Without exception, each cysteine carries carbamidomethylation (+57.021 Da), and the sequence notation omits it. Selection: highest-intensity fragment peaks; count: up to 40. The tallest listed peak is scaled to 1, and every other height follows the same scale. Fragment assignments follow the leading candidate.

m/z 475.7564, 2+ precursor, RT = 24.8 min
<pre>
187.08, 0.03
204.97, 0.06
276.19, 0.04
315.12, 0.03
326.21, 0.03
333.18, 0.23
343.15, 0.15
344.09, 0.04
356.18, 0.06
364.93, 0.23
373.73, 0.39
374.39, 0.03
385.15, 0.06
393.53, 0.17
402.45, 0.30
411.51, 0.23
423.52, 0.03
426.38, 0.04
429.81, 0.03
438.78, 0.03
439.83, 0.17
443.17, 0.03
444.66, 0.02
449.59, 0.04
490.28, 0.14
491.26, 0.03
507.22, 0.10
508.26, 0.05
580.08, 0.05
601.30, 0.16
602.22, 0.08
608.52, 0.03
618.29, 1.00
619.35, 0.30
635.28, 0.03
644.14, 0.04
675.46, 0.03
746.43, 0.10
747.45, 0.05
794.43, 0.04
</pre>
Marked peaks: 204.97 y2 +GE, 333.18 y3 +K, 794.43 y7, 343.15 b3 +RGE, 490.28 b4 +F, 618.29 b5 +K, 746.43 b6 +K, 373.73 b6^2, 402.45 b7^2 +G, 187.08 y2-18, 443.17 y4-18, 326.21 b3-17, 601.30 b5-17, 491.26 b4 13C, 602.22 b5-17 13C, 619.35 b5 13C, 747.45 b6 13C
Candidate: RGEFKKGE (prob. 0.99)
PTMs: none | Chemical formula: C41H67N13O13 | Monoisotopic mass: 949.4981 Da | Cleavages seen: 6 of 7 | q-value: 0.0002 | Source protein: Dihydroxy-acid dehydratase, mitochondrial (SPAC17G8.06c, Q10318) | Residues: 459-466 | Protein's organism: Schizosaccharomyces pombe | Observed mass: 949.498 Da | Order not shown by the fragments: G2-E3

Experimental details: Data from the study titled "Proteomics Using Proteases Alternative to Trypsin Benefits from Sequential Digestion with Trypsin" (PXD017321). Species sampled: Schizosaccharomyces pombe OY26. Conditions of this sample: strain: oy26; material: whole cell lysate; extract: in-gel digest with GluC. Proteolytic enzyme: Glu-C. How were the spectra acquired? On LTQ Orbitrap Elite, using CID. Fragment m/z values are accurate only to about 0.5.